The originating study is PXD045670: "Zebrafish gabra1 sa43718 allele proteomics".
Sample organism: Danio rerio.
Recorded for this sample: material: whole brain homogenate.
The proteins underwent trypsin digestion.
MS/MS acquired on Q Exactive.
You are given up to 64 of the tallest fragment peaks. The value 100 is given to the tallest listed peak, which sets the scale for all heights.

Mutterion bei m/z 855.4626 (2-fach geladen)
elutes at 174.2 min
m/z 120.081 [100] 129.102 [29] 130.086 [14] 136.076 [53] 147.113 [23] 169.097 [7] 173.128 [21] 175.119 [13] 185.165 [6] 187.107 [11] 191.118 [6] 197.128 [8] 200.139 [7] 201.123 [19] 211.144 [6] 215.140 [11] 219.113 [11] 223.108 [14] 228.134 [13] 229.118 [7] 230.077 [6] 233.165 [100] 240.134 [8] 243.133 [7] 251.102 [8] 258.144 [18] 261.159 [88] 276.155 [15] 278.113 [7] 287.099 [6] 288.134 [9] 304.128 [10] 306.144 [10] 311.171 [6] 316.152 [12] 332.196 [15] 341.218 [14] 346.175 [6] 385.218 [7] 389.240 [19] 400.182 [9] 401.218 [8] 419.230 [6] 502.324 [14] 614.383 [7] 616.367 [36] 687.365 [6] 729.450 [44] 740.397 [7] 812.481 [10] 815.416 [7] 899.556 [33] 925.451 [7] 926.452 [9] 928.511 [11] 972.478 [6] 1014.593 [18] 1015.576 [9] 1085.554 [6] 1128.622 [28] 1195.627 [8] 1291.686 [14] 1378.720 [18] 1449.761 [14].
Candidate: LFASYNDGIINLLEK
Confidence in the match: near certain
Close rivals: nothing close
PTMs: none; Elemental formula: C79H124N18O24; Calculated monoisotopic mass: 1708.9036 Da; Mass error: +4.1 ppm; Backbone bonds with an ion: 11 of 14; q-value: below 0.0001; Measured neutral mass: 1708.911 Da
Fragment assignments: 120.081 (imm F); 129.102 (y1-H2O); 130.086 (y1-NH3); 136.076 (imm Y); 147.113 (y1); 191.118 (FA-CO internal); 200.139 (IN-CO internal); 215.140 (LE-CO internal); 219.113 (FA internal); 223.108 (SY-CO internal); 228.134 (IN internal); 230.077 (ND internal); 233.165 (a2); 243.133 (LE internal); 251.102 (SY internal); 258.144 (y2-H2O); 261.159 (b2); 276.155 (y2); 278.113 (YN internal); 287.099 (NDG internal); 288.134 (FAS-H2O internal); 306.144 (FAS internal); 332.196 (b3); 341.218 (IIN internal); 389.240 (y3); 400.182 (NDGI internal); 401.218 (b4-H2O); 419.230 (b4); 502.324 (y4); 616.367 (y5); 729.450 (y6); 899.556 (y8); 1128.622 (y10); 1291.686 (y11); 1378.720 (y12); 1449.761 (y13)